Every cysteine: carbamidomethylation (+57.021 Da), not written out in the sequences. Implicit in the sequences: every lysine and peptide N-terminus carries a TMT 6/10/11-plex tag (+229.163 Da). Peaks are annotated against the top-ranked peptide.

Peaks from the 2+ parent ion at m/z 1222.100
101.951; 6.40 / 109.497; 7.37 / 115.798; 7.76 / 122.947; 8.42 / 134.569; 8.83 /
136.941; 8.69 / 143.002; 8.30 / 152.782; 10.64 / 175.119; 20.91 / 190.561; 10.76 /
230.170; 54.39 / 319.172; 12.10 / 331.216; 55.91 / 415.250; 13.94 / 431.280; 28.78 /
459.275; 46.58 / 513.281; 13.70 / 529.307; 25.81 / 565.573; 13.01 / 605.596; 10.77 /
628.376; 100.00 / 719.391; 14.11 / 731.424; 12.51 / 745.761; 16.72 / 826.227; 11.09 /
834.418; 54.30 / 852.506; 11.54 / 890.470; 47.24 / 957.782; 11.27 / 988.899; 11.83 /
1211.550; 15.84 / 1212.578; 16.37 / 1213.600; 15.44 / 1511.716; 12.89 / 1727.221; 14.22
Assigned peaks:
y1 +R 175.12
y3 +GS 319.17
y5 +PI 529.31
y6 +V 628.38
y8 +FD 890.47
b1 +T 331.22
b2 +Q 459.28
b4 +PY 719.39
b5 +D 834.42
a2 431.28
intact tag 230.17
ID: TQPYDVYDQVDFDVPIGSR, very high, 99%
Molecular formula: C107[13C]4H164N25[15N]O36 | Backbone bonds with an ion: 9 of 18 | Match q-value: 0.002 | Species: Felis catus | Observed mass: 2442.185 Da

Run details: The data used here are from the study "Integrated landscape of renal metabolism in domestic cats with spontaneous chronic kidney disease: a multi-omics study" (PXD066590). Organism(s): Felis catus. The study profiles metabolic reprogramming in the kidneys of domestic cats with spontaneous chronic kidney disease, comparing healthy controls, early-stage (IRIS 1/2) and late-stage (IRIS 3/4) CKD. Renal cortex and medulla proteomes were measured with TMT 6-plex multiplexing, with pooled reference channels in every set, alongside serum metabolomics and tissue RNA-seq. Conditions of this sample: material: kidney cortex. The digest was prepared with trypsin. For these measurements the instrument was Orbitrap Fusion Lumos.